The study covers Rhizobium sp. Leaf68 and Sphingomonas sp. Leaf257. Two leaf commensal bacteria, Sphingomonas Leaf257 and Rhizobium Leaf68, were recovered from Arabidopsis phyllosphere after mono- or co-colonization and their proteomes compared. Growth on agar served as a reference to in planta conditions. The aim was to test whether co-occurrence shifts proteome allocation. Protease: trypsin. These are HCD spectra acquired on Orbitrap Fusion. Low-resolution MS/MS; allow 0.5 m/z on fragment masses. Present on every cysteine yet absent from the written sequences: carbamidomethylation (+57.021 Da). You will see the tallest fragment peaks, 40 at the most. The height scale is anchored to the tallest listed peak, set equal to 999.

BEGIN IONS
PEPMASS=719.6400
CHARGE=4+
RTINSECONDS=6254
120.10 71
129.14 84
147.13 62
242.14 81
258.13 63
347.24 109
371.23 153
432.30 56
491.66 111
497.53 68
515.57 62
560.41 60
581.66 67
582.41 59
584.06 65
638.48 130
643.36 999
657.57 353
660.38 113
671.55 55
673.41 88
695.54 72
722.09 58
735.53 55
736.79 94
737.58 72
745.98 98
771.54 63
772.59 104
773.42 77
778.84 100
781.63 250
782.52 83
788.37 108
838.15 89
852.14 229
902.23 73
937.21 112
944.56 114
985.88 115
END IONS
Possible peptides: {"KMHGPALLQDALNTALQEGVQSLIAEK": "confident, 99%"}
Monoisotopic mass: 2874.5273 Da
Precursor error: +1.2 ppm
Backbone bonds with an ion: 11 of 26
From protein: Trigger factor (tig, A0ABU5LRN5)
Residues: 56-82
Order not shown by the fragments: K1-L12, G19-V20, S22-I24, A25-E26
Interpreted peaks: 129.14 (y1-H2O); 147.13 (y1); 242.14 (b2-H2O); 258.13 (y2-H2O); 347.24 (y3); 638.48 (b12++); 643.36 (y6-NH3); 660.38 (y6); 695.54 (b13++); 736.79 (b14-H2O++); 745.98 (b14++); 771.54 (y7-NH3); 772.59 (b15-H2O++); 781.63 (b15++); 788.37 (y7); 838.15 (b16++); 902.23 (b17++); 944.56 (y9)